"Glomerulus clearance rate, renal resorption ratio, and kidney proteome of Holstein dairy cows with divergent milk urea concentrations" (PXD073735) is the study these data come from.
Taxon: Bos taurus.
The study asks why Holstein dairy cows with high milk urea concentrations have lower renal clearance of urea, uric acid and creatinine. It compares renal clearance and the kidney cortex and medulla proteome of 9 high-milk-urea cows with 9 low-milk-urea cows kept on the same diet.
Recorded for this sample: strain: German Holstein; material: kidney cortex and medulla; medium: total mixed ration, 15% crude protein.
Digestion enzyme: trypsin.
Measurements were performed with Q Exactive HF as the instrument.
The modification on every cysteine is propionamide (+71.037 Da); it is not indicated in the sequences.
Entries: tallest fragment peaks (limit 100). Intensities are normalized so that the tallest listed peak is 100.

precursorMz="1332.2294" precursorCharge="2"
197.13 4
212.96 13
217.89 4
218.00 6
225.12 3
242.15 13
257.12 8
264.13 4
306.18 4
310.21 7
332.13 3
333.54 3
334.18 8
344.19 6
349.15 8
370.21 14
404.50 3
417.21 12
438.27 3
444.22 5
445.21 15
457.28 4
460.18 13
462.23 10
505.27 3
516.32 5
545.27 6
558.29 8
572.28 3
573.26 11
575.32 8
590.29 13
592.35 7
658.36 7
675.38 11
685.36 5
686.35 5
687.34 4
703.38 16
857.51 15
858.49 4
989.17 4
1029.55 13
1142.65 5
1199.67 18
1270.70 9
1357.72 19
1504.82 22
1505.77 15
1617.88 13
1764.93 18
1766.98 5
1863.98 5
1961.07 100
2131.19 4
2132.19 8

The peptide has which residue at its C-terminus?
R, arginine.

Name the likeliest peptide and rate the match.
LQQYGIPVFIFSAGIGDVLEEVIR
Confidence in the match: near certain

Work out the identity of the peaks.
* 516.32 = y4
* 857.51 = y7
* 1029.55 = y9
* 1142.65 = y10
* 1199.67 = y11
* 1270.70 = y12
* 1357.72 = y13
* 1504.82 = y14
* 1617.88 = y15
* 1764.93 = y16
* 1961.07 = y18
* 2131.19 = y20
* 242.15 = b2
* 370.21 = b3
* 590.29 = b5
* 703.38 = b6
* 225.12 = b2-17
* 572.28 = b5-18
* 573.26 = b5-17
* 685.36 = b6-18
* 686.35 = b6-17
* 675.38 = a6
* 197.13 = int PV
* 257.12 = int QQ
* 310.21 = int IPV
* 334.18 = int YGI
* 344.19 = int PVF
* 349.15 = int QYG
* 457.28 = int IPVF
* 462.23 = int QYGI
* 2132.19 = y20 isotope

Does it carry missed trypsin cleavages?
Missed sites: 0.